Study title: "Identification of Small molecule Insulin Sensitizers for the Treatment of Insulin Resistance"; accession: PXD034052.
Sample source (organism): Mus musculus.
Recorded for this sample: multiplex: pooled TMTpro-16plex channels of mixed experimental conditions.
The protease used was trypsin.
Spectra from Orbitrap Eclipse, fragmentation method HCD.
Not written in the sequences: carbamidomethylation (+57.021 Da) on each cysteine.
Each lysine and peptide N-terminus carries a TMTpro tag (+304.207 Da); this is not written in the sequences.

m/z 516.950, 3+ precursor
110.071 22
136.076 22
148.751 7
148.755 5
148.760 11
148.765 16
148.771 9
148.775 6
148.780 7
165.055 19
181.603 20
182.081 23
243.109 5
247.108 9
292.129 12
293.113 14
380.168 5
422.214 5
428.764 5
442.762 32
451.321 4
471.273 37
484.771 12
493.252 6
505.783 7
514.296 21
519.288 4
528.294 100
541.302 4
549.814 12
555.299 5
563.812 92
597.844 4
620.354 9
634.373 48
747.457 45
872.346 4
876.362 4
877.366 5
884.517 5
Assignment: LTDIHGNALQY
Probability: 99%
PTMs: only the fixed ones
Chemical formula: C63[13C]7H110N16[15N]2O21
Backbone bonds with an ion: 8 of 10
From protein: 3'(2'),5'-bisphosphate nucleotidase 1 (Bpnt1, Q9Z0S1)
Precursor neutral mass: 1547.828 Da
Specificity: one end was not made by the enzyme
Annotated peaks: 110.071 Imm-H; 136.076 Imm-Y; 182.081 y1; 243.109 int GNA; 292.129 y2-H2O; 293.113 y2-NH3; 380.168 int HGNA; 422.214 int IHGN; 442.762 b5++; 471.273 b6++; 519.288 b7-H2O++; 528.294 b7++; 555.299 b8-NH3++; 563.812 b8++; 620.354 b9++; 634.373 b3; 747.457 b4; 884.517 b5